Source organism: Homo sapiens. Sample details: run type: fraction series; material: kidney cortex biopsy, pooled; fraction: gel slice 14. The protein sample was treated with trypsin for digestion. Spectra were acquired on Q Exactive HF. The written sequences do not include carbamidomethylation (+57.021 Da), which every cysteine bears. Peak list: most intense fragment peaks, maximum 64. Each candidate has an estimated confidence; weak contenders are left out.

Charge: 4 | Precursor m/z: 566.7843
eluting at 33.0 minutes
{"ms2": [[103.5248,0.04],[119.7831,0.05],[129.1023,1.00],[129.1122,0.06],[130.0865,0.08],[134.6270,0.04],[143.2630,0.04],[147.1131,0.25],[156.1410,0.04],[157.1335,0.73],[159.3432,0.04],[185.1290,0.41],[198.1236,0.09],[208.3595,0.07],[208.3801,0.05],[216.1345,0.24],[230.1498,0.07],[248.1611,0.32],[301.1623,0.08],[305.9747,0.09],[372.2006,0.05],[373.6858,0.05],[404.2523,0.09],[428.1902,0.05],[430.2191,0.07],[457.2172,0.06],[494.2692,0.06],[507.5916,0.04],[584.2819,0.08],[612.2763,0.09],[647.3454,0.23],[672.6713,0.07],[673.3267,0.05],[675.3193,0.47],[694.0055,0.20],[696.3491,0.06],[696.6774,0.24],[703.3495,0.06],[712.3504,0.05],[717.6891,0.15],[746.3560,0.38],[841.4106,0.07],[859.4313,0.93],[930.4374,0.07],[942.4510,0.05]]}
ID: IASGRPYNPSM(ox)SKPDGWGVTK
Estimated confidence: 0.90
Alternatives: nothing close
Mods: oxidation on M11; Error: +1.1 ppm; Protein: Betaine--homocysteine S-methyltransferase 1 (BHMT, Q93088); Neutral mass: 2263.108 Da
Matched peaks:
y1-H2O: 129.1023
imm R: 129.1122
y1-NH3: 130.0865
y1: 147.1131
a2: 157.1335
b2: 185.1290
int(SK-H2O): 198.1236
int(SK): 216.1345
y2-H2O: 230.1498
y2: 248.1611
int(SGR): 301.1623
int(ASGR): 372.2006
y4: 404.2523
b8++: 430.2191
y9++: 494.2692
int(PDGWGV): 612.2763
y6: 647.3454
y19+++: 694.0055
b13++: 703.3495
y20+++: 717.6891
y8-H2O: 841.4106
b8: 859.4313